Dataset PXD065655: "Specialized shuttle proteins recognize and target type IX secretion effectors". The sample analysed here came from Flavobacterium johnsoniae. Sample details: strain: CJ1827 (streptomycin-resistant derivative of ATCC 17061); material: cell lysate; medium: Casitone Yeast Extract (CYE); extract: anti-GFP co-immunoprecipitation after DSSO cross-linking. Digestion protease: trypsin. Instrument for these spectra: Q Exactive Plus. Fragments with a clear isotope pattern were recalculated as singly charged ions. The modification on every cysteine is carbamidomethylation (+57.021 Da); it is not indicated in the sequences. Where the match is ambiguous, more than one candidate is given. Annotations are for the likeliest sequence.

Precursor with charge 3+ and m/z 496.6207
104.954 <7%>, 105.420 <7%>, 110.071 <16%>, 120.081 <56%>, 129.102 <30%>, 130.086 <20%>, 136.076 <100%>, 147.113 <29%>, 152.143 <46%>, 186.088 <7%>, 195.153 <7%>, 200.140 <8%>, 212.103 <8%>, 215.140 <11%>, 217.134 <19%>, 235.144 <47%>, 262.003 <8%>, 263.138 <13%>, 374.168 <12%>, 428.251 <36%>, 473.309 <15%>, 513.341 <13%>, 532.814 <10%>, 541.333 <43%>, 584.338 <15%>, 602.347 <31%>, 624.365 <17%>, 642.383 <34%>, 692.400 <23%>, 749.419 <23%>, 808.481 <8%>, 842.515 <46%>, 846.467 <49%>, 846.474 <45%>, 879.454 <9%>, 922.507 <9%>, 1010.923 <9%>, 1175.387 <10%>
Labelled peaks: {"147.11": "y1", "473.31": "y4", "602.35": "y5", "749.42": "y6", "846.47": "y7", "428.25": "b4", "541.33": "b5", "642.38": "b6", "129.10": "y1-H2O", "130.09": "y1-NH3", "584.34": "y5-H2O", "624.37": "b6-H2O", "513.34": "a5", "215.14": "int. IT", "120.08": "immonium F"}
Candidates, best first:
#1 KGLEITPFEVNIK (prob. 99%)
Molecular formula: C69H114N16O20 | Calculated mass: 1486.8395 Da | Precursor mass error: +0.5 ppm | Bonds covered: 7 of 12 | Precursor neutral mass: 1486.840 Da | Stretches of unproven order: K1-E4, V10-I12